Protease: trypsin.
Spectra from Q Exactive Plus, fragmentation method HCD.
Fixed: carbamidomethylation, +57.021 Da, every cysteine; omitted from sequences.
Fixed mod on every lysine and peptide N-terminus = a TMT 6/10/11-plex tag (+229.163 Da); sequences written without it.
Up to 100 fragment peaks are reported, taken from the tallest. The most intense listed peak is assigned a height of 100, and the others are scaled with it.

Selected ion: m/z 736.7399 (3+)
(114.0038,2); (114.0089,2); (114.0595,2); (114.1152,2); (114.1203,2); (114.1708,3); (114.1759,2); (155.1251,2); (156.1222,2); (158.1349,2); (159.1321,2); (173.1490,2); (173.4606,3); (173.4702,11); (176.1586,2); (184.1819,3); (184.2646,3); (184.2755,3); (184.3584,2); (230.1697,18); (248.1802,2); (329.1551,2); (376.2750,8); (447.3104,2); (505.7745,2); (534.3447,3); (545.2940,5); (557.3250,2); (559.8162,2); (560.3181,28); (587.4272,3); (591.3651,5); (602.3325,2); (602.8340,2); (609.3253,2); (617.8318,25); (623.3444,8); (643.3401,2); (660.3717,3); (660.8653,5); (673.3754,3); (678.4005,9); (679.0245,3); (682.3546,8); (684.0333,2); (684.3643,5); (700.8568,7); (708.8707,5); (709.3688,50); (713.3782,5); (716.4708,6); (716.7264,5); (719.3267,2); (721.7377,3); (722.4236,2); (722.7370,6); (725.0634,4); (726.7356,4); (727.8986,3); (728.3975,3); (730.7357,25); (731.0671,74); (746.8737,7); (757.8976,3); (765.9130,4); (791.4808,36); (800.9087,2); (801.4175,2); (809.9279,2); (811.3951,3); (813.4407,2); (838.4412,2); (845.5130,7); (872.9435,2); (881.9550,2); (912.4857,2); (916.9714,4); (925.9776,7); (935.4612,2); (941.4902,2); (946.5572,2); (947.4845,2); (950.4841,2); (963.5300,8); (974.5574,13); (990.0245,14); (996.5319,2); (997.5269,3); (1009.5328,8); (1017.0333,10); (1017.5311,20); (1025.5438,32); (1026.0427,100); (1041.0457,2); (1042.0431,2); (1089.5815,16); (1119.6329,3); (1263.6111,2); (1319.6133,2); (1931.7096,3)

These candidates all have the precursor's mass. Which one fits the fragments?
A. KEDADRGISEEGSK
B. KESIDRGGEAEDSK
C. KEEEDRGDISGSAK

KEEEDRGDISGSAK, choice C. Matched ions (b and y): 6 for A, 6 for B and 23 for C.

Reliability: very strong, 99%
Explained peaks:
376.28,y1 +K
447.31,y2 +A
534.34,y3 +S
591.37,y4 +G
678.40,y5 +S
791.48,y6 +I
963.53,y8 +GD
1119.63,y9 +R
560.32,y9++
617.83,y10++ +D
682.35,y11++ +E
746.87,y12++ +E
811.40,y13++ +E
587.43,b1 +K
716.47,b2 +E
845.51,b3 +E
974.56,b4 +E
1089.58,b5 +D
545.29,b5++
623.34,b6++ +R
709.37,b8++ +GD
765.91,b9++ +I
916.97,b13++
643.34,b7-NH3++
700.86,b8-NH3++
800.91,b10-NH3++
872.94,b12-NH3++
946.56,a4
730.74,precursor-H2O+++
731.07,precursor-NH3+++
329.16,int DRG
230.17,intact tag
801.42,b10-NH3++ iso1